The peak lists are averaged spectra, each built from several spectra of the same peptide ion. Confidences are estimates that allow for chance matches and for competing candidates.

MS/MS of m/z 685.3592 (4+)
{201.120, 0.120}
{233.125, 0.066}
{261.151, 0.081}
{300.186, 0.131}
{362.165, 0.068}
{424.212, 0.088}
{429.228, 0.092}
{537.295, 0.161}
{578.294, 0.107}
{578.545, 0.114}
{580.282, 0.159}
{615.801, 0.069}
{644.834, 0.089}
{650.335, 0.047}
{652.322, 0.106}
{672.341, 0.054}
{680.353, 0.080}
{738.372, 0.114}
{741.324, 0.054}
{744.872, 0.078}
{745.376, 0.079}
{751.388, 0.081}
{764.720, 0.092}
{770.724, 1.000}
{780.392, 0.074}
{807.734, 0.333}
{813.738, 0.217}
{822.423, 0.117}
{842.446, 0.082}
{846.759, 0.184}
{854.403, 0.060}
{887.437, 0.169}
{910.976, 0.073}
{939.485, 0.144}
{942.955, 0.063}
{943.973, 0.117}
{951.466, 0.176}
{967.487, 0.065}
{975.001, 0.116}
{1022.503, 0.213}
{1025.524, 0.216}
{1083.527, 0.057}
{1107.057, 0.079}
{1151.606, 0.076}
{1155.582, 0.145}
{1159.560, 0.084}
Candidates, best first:
1) SLVEPYTAGHNILLAHAEAVDLYNK - firm
PTMs: none
Molecular formula: C124H192N32O38
Theoretical neutral mass: 2737.4075 Da
Matched intensity: 70%
Source protein: 4-hydroxy-7-methoxy-3-oxo-3,4-dihydro-2H-1,4-benzoxazin-2-yl glucoside beta-D-glucosidase 1, chloroplastic (GLU1, P49235)
Ion assignments:
{201.120, 0.120} b2
{233.125, 0.066} n/a
{261.151, 0.081} y2
{300.186, 0.131} b3
{362.165, 0.068} int(PYT)
{424.212, 0.088} y3
{429.228, 0.092} b4
{537.295, 0.161} y4
{578.294, 0.107} n/a
{578.545, 0.114} n/a
{580.282, 0.159} y10++
{615.801, 0.069} y11++
{644.834, 0.089} n/a
{650.335, 0.047} y18+++
{652.322, 0.106} y5
{672.341, 0.054} y12++
{680.353, 0.080} n/a
{738.372, 0.114} y20+++
{741.324, 0.054} n/a
{744.872, 0.078} n/a
{745.376, 0.079} n/a
{751.388, 0.081} y6
{764.720, 0.092} n/a
{770.724, 1.000} y21+++
{780.392, 0.074} n/a
{807.734, 0.333} n/a
{813.738, 0.217} y22+++
{822.423, 0.117} y7
{842.446, 0.082} y15++
{846.759, 0.184} y23+++
{854.403, 0.060} n/a
{887.437, 0.169} n/a
{910.976, 0.073} y16++
{939.485, 0.144} y17++
{942.955, 0.063} n/a
{943.973, 0.117} n/a
{951.466, 0.176} y8
{967.487, 0.065} n/a
{975.001, 0.116} y18++
{1022.503, 0.213} y9
{1025.524, 0.216} y19++
{1083.527, 0.057} n/a
{1107.057, 0.079} y20++
{1151.606, 0.076} n/a
{1155.582, 0.145} y21++
{1159.560, 0.084} y10

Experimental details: Sample from Zea mays. Fragmentation: CID.